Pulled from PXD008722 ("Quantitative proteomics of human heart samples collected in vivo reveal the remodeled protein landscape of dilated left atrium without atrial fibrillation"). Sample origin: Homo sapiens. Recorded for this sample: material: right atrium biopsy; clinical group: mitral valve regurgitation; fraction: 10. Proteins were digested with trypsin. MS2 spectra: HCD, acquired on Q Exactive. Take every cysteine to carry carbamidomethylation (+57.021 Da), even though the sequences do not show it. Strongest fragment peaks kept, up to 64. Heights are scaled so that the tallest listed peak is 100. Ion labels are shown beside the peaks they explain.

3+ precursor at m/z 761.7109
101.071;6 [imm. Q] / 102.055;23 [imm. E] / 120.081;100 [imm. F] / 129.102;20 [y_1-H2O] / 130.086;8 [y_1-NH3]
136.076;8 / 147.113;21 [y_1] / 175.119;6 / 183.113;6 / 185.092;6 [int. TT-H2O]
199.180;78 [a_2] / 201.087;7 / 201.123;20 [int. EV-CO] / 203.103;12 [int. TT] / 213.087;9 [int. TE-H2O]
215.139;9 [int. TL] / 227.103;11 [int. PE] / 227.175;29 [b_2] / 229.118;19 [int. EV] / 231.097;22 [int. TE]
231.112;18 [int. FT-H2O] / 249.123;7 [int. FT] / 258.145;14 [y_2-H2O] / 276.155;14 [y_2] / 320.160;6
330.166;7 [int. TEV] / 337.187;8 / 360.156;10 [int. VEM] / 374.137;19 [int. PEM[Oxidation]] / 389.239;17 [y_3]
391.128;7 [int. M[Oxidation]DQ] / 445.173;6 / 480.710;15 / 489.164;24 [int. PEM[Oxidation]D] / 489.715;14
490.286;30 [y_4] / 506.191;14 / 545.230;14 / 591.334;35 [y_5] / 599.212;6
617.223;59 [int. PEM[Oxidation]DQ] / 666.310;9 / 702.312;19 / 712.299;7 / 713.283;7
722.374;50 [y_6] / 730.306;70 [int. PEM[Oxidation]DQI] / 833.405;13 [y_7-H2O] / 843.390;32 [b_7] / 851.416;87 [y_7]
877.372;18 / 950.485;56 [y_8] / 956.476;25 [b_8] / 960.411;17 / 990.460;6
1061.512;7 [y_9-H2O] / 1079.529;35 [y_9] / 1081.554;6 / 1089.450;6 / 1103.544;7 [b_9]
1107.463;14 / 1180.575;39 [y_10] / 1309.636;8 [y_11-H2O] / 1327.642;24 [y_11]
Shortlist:
1. LIPEM[Oxidation]DQIFTEVEMTTLEK | very strong
PTMs: oxidation on M5
Chemical formula: C100H163N21O35S2
Calculated mass: 2282.1062 Da
Mass error: +2.0 ppm
Explained intensity: 84%
Bonds covered: 13 of 18
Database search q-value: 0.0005
From protein: Hypoxia up-regulated protein 1 (HYOU1, Q9Y4L1)
Location: 841-859
Observed mass: 2282.111 Da
Order taken from the database: P3-Q7